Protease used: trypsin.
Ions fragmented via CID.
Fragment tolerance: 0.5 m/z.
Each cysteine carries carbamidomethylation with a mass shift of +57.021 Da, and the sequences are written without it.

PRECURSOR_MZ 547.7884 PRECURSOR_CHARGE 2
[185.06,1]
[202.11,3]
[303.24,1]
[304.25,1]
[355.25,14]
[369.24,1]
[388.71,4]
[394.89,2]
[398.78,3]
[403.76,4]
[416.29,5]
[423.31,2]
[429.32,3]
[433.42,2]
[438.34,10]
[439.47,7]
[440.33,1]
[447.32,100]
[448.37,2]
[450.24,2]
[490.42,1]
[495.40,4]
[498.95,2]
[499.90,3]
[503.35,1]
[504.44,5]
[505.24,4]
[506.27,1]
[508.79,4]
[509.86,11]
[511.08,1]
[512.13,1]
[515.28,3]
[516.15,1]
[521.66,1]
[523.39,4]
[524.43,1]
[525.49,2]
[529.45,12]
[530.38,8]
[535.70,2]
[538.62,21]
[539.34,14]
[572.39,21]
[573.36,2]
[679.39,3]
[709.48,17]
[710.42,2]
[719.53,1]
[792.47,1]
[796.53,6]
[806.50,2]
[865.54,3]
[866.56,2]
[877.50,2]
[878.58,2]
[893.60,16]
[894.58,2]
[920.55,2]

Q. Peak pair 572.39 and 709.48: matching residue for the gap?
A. The gap comes to 137.09. The residue that fits is histidine (H), residue mass 137.06.

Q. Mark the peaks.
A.
  416.29 y3
  515.28 y4
  572.39 y5
  709.48 y6
  355.25 y6^2+
  796.53 y7
  398.78 y7^2+
  893.60 y8
  447.32 y8^2+
  504.44 y9^2+
  202.11 b2
  523.39 b5
  679.39 b7
  920.55 b9
  438.34 y8-H2O^2+
  538.62 p-H2O^2+
  516.15 y4 M+1
  524.43 b5 M+1
  573.36 y5 M+1
  710.42 y6 M+1
  894.58 y8 M+1

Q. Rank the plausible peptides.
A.
1) SNPSHGVIQR - very high

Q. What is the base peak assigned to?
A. The peak at m/z 447.32 is y8^2+: the last 8 residues (PSHGVIQR), charge 2+.

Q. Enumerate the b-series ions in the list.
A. b2, b5, b7 and b9.

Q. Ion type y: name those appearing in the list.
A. y3, y4, y5, y6, y7, y8 and y9.